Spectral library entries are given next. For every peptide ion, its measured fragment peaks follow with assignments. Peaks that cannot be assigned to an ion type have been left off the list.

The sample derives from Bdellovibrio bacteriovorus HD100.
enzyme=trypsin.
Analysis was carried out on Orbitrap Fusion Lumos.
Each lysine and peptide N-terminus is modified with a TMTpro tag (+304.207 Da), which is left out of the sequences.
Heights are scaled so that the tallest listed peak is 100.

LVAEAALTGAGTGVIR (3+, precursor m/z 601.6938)
175.119	10	y1
201.087	10	internal-AE
271.176	5	y2-17
288.202	6	y2
292.677	3	y6-18(2+)
305.216	5	whole tag
390.301	3	a1
418.298	20	b1
444.293	15	y4
517.365	36	b2
545.339	11	y5
588.404	46	b3
595.690	3	parent-18(3+)
673.398	23	y7
717.446	100	b4
730.419	93	y8
788.484	47	b5
813.456	5	y9-18
831.465	78	y9
859.519	68	b6
926.539	8	y10-18
944.552	21	y10
972.602	5	b7
997.577	4	y11-18
1015.584	5	y11
Confidence: firm

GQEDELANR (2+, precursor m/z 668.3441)
272.134	12	y2-17
343.172	8	y3-17
360.200	6	y3
362.234	5	b1
462.300	5	a2
473.282	26	y4
490.294	10	b2
602.325	100	y5
619.336	14	b3
659.342	11	parent-18(2+)
659.828	15	parent-17(2+)
717.349	20	y6
734.362	45	b4
835.409	7	a5
846.396	5	y7
863.405	45	b5
976.485	13	b6
1047.518	6	b7
Confidence: firm